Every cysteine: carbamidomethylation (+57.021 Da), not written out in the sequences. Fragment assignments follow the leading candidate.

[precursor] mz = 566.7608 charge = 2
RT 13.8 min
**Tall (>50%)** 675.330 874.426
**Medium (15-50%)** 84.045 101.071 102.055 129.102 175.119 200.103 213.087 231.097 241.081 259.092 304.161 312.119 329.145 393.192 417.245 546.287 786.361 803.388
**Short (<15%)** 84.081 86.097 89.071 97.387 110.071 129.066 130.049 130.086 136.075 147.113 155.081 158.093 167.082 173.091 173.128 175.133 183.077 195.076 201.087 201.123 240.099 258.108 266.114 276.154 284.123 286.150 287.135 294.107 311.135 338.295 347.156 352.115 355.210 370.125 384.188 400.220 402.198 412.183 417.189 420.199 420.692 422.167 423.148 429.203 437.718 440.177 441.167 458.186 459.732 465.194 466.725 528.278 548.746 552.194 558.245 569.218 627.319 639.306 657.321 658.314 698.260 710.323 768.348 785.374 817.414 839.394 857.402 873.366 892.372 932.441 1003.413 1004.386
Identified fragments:
175.119 y1 +R
304.161 y2 +E
417.245 y3 +I
546.287 y4 +E
675.330 y5 +E
803.388 y6 +Q
402.198 y6^2+
874.426 y7 +A
437.718 y7^2+
259.092 b2 +EE
458.186 b4 +AQ
158.093 y1-NH3
286.150 y2-H2O
287.135 y2-NH3
400.220 y3-NH3
528.278 y4-H2O
657.321 y5-H2O
785.374 y6-H2O
786.361 y6-NH3
393.192 y6-H2O^2+
857.402 y7-NH3
429.203 y7-NH3^2+
241.081 b2-H2O
312.119 b3-H2O
440.177 b4-H2O
569.218 b5-H2O
698.260 b6-H2O
102.055 a1
231.097 a2
558.245 precursor-NH3^2+
173.091 EA-CO internal
183.077 EA-H2O internal
200.103 AQ internal
201.087 EA internal
240.099 QE-H2O internal
258.108 QE internal
311.135 EAQ-H2O internal
329.145 EAQ internal
84.045 imm E-H2O
86.097 imm L/I
101.071 imm Q
Leading candidate: EEAQEEIER
Chance of being right: 99%
Error: +2.3 ppm | Measured neutral mass: 1131.507 Da

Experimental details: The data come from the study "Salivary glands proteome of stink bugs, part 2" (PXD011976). The sample under study is from Nezara viridula. Proteins were cut into peptides with trypsin. Which instrument? Q Exactive Plus.